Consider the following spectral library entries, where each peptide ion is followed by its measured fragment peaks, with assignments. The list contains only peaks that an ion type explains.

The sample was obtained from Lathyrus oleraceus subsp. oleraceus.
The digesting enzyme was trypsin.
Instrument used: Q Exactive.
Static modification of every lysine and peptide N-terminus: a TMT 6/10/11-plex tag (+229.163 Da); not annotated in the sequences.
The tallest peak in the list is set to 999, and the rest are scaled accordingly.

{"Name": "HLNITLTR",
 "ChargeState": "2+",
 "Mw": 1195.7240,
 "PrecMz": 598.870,
 "msms": [[230.170,999,"cleaved tag"],[1196.731,470,"precursor"],[175.119,457,"y1"],[367.229,456,"b1"],[594.355,392,"b3"],[717.425,304,"y6"],[830.511,260,"y7"],[110.072,216,"imm H"],[480.314,204,"b2"],[339.234,189,"a1"],[707.438,162,"b4"],[259.140,152,"y2-NH3"],[808.490,137,"b5"],[395.741,121,"b5-H2O++"],[158.093,114,"y1-NH3"],[389.250,75,"y3"],[112.087,30,"imm R-NH3"]]}
Estimated confidence: confident, 99%

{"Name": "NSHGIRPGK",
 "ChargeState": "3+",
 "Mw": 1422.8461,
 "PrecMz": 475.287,
 "msms": [[1423.845,999,"precursor"],[530.350,871,"y3"],[230.170,850,"cleaved tag"],[625.324,701,"b4"],[540.309,682,"a3"],[568.304,579,"b3"],[110.071,311,"imm H"],[431.244,266,"b2"],[433.297,233,"y2"],[344.213,198,"b1"],[376.275,186,"y1"],[439.246,168,"b6-NH3++"],[669.426,113,"y4-NH3"],[112.087,107,"imm R-NH3"],[839.525,98,"y6-NH3"],[403.250,91,"a2"],[316.218,79,"a1"],[447.760,79,"b6++"],[265.679,74,"y3++"],[738.410,72,"b5"],[360.702,49,"b5-H2O++"]]}
Estimated confidence: confident, 99%